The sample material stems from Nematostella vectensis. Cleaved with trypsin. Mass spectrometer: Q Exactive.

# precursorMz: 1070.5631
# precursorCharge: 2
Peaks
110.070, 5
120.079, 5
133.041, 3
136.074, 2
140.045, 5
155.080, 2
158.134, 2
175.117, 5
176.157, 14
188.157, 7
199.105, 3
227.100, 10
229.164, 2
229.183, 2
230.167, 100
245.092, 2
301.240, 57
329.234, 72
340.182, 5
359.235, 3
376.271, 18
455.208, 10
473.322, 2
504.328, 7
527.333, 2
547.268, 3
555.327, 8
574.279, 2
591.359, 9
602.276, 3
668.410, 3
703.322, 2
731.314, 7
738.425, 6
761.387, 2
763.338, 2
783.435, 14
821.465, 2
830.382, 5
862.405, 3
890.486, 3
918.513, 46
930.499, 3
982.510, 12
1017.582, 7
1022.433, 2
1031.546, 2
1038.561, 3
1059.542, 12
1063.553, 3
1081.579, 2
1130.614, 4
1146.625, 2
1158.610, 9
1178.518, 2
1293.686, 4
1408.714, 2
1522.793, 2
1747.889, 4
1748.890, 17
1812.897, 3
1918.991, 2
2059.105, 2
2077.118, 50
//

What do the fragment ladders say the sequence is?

With m/z 1070.5631 and charge 2+, the precursor has a neutral mass of 2139.112 Da.

y ions read from the C-terminal end; the starting point is water plus a proton (19.018):
y1 376.271: +357.253 = K(+229.16)
y2 504.328: +128.057 = Q
y3 591.359: +87.031 = S
y4 738.425: +147.066 = F
y6 982.510: +244.085 = possibly D + E, or M(+15.99) + P (order not shown)
y7 1081.579: +99.069 = V
MH+ minus the last y ion: 1058.54 = a stretch of undetermined residues

b-ion series, N-terminus onward, starting at 1.007 (a proton):
b1 329.234: +328.227 = V with the terminal +229.16
b3 555.327: +226.093 = possibly E + P (order not shown)
b4 668.410: +113.083 = L/I
b5 783.435: +115.025 = D
b6 930.499: +147.064 = F
b7 1059.542: +129.043 = E
b8 1158.610: +99.068 = V

So far the sequence reads (+229.16)-V[226.093]LDFEV[244.085]FSQK(+229.16), with masses in place of the unread parts. Any L could be I.

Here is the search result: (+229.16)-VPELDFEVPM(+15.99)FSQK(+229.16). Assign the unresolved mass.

226.093: PE, 226.095 by calculation
244.085: PM(+15.99), 244.088 by calculation
Total: 2139.133 Da calculated, 2139.112 Da from the precursor.

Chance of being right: 99%
Assignments: 120.079 F immonium, 230.167 intact tag, 301.240 a1, 329.234 b1, 340.182 internal PEL, 376.271 y1, 455.208 internal PELD, 504.328 y2, 527.333 a3, 555.327 b3, 591.359 y3, 602.276 internal PELDF, 668.410 b4, 731.314 internal PELDFE, 738.425 y4, 783.435 b5, 821.465 y5-CH4SO, 918.513 y6-CH4SO, 930.499 b6, 982.510 y6, 1017.582 y7-CH4SO, 1031.546 a7, 1038.561 parent-CH4SO++, 1059.542 b7, 1081.579 y7, 1130.614 a8, 1146.625 y8-CH4SO, 1158.610 b8, 1293.686 y9-CH4SO, 1408.714 y10-CH4SO, 1747.889 y13-CH4SO